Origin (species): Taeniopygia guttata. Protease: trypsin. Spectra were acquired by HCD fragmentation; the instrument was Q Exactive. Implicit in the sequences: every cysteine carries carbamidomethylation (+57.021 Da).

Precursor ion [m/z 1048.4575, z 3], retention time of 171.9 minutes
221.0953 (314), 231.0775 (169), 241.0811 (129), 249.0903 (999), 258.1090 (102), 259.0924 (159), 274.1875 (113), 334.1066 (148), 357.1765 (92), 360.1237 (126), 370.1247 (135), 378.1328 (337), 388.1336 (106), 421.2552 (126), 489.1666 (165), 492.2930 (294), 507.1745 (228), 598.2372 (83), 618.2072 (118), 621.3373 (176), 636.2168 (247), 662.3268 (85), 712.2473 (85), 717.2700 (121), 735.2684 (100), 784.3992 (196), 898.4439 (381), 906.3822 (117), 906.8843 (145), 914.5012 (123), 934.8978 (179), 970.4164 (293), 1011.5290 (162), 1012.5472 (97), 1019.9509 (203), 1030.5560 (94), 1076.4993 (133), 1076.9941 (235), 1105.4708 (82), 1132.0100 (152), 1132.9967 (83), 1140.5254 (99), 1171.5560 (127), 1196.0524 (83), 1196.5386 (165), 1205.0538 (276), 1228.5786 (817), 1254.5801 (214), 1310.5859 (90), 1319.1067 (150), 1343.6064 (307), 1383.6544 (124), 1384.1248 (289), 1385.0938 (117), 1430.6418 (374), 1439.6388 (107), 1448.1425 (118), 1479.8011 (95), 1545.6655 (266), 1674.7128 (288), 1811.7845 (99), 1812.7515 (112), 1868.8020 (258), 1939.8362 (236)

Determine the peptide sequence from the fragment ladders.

The neutral mass is 3142.351 Da for the 3+ precursor at m/z 1048.4575.

y ions: C-terminus first, starting mass water plus a proton (19.018):
y2 274.1875: +255.1697 = tentatively R + V, order unknown
y3 421.2552: +147.0677 = F
y4 492.2930: +71.0378 = A
y5 621.3373: +129.0443 = E
y6 784.3992: +163.0619 = Y
y7 898.4439: +114.0447 = N
y8 1011.5290: +113.0851 = L/I
y9 1171.5560: +160.0270 = C(+57.02)
y10 1228.5786: +57.0226 = G
y11 1343.6064: +115.0278 = tentatively D
y12 1430.6418: +87.0354 = S
y13 1545.6655: +115.0237 = D
y14 1674.7128: +129.0473 = E
y15 1811.7845: +137.0717 = H
y16 1868.8020: +57.0175 = G
y17 1939.8362: +71.0342 = A
What is left from the last y ion to MH+: 1203.52 = residues not identified by this step

b ions: N-terminus first, starting mass one proton (1.007):
b2 249.0903: +248.0830 = tentatively M(+15.99) + T, order unknown
b3 378.1328: +129.0425 = E
b4 507.1745: +129.0417 = E
b5 636.2168: +129.0423 = E
b ion 1105.4708: +469.2540 = residues not identified by this step

The complement of y 1939.8362 lies 99.06 from b 1105.4708: V

From these steps alone: <248.0830>EEE<469.2540>VAGHEDS<115.0278>GCLNYEAF<255.1697>. Mass does not tell L from I, so L stands for either.

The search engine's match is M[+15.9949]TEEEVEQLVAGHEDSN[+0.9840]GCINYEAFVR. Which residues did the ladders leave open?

Gap 248.0830 -> M[+15.9949]T (248.083)
Gap 469.2540 -> VEQL (469.254)
Gap 115.0278 -> N[+0.9840] (115.027)
Gap 255.1697 -> VR (255.170)
The whole peptide comes to 3142.350 Da, against 3142.351 measured.

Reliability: near certain, 99%
Peak identities: 274.1875: y2, 421.2552: y3, 492.2930: y4, 621.3373: y5, 784.3992: y6, 898.4439: y7, 1011.5290: y8, 1171.5560: y9, 1228.5786: y10, 1343.6064: y11, 1430.6418: y12, 1545.6655: y13, 1674.7128: y14, 1811.7845: y15, 906.3822: y15^2, 1868.8020: y16, 934.8978: y16^2, 1939.8362: y17, 970.4164: y17^2, 1019.9509: y18^2, 1076.4993: y19^2, 1140.5254: y20^2, 1205.0538: y21^2, 1254.5801: y22^2, 1319.1067: y23^2, 1448.1425: y25^2, 249.0903: b2, 378.1328: b3, 507.1745: b4, 636.2168: b5, 1105.4708: b9, 1132.0100: y20-NH3^2, 1196.0524: y21-H2O^2, 1196.5386: y21-NH3^2, 1310.5859: y23-NH3^2, 1439.6388: y25-NH3^2, 231.0775: b2-H2O, 360.1237: b3-H2O, 489.1666: b4-H2O, 618.2072: b5-H2O, 717.2700: b6-H2O, 221.0953: a2, 241.0811: int EE-H2O, 258.1090: int EQ, 259.0924: int EE, 357.1765: int VEQ, 370.1247: int EEE-H2O, 388.1336: int EEE, 906.8843: y15^2 M+1, 1076.9941: y19^2 M+1